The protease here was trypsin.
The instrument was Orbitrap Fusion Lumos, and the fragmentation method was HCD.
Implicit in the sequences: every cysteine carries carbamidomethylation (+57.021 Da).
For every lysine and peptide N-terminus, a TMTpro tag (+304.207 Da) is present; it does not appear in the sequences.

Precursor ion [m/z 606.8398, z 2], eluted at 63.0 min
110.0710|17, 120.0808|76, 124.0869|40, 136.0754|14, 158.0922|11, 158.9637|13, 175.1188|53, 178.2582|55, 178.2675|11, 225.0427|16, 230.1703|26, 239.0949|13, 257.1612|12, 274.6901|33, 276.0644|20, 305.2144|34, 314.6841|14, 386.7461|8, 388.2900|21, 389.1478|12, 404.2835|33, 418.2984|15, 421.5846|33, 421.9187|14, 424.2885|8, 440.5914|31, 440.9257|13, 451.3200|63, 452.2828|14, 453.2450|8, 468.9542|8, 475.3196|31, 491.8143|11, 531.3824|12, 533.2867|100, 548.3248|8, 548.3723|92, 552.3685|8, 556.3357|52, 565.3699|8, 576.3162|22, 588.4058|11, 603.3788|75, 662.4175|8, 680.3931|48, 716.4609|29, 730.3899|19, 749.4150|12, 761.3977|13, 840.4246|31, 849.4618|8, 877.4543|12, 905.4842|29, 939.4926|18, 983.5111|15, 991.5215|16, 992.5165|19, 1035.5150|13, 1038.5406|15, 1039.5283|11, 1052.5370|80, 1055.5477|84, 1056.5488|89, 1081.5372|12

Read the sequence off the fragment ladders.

A precursor at m/z 606.8398 with charge 2+ means a neutral mass of 1211.665 Da.

y series, C-terminal end first, starting from the mass of water plus a proton (19.018):
y1 175.1188: +156.1010 = R
y 533.2867: +358.1679 = residues not identified by this step
y 761.3977: +228.1110 = possibly D + L/I, or E + V, or M + P
What is left from the last y ion to MH+: 451.27 = F with the terminal +304.21

b ladder, starting at 1.007 for a proton, read from the N-terminus:
b1 452.2828: +451.2755 = F with the terminal +304.21
b2 565.3699: +113.0871 = L/I
b3 680.3931: +115.0232 = D
b4 840.4246: +160.0315 = C(+57.02)
b5 939.4926: +99.0680 = V
Last b ion to whole peptide (MH+, less water): 255.17 = possibly R + V

From b 939.4926, y 175.1188 and the neutral mass: 99.07 = V

Assigned peptide FLDCVVR, theoretical mass 1211.666 Da. Telling L from I takes more than these masses.

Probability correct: 0.99
What each peak is: 533.2867 [y4], 120.0808 [F immonium], 175.1188 [y1], 680.3931 [b3], 305.2144 [intact tag], 840.4246 [b4], 939.4926 [b5], 452.2828 [b1], 761.3977 [y6], 389.1478 [int LDC], 257.1612 [y2-NH3], 158.0922 [y1-NH3], 424.2885 [a1], 565.3699 [b2]